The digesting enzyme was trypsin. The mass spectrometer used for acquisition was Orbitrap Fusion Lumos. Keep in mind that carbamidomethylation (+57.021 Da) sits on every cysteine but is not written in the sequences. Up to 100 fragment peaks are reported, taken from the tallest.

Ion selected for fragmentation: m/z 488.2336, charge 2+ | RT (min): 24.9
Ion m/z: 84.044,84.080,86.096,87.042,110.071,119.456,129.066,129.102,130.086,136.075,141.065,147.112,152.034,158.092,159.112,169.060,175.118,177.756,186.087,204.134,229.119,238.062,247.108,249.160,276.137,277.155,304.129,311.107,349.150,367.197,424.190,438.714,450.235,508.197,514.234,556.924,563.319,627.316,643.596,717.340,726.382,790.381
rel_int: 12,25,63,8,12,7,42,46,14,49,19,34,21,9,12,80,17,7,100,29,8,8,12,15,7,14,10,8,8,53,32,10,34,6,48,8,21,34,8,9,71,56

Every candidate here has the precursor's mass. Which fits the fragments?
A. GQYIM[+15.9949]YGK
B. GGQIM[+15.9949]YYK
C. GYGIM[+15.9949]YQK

A
How many b and y ions does each candidate match? 8 for A, 1 for B and 1 for C.

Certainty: very high, 99%
Interpreted peaks:
186.087	b2
169.060	b2-NH3
726.382	y6-CH4SO
86.096	imm L/I
790.381	y6
367.197	y3
136.075	imm Y
514.234	y4
129.102	y1-H2O
450.235	y4-CH4SO
147.112	y1
627.316	y5
424.190	int YIM[+15.9949]
204.134	y2
84.080	imm K-NH3
563.319	y5-CH4SO
249.160	int YI-CO
277.155	int YI
130.086	y1-NH3
84.044	imm Q-NH3
158.092	a2
311.107	int M[+15.9949]Y
349.150	b3